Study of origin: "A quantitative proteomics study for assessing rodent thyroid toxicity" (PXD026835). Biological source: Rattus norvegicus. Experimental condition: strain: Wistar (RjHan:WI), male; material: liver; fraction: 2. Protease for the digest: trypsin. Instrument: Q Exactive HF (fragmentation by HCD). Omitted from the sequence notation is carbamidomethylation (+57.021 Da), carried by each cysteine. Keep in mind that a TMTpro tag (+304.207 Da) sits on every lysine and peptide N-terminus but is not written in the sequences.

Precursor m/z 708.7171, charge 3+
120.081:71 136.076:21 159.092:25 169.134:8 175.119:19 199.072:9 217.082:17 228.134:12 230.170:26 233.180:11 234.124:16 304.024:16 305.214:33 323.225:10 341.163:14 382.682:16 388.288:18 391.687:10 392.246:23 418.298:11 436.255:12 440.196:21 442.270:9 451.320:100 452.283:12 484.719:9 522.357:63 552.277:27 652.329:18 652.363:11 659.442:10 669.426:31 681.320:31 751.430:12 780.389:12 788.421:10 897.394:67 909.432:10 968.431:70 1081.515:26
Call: SCETDALINFFAK (confidence 0.99)
Modified residues: only the fixed ones
Chemical formula: C83[13C]14H152N18[15N]4O28S
Order not shown by the fragments: T4-D5, I8-F10
Assignments: imm(F) at 120.081; internal TD-H2O at 199.072; internal TD at 217.082; internal IN at 228.134; whole tag at 305.214; b1 at 392.246; y1 at 451.320; y2 at 522.357; b2 at 552.277; y3 at 669.426; b3 at 681.320; b5 at 897.394; b6 at 968.431; b7 at 1081.515
Likely co-fragmented peptide: MTDQEAIQDLWQWR (3+, m/z 708.69): y1 at 175.119; b3 at 652.329; b4 at 780.389; y5 at 788.421; b5 at 909.432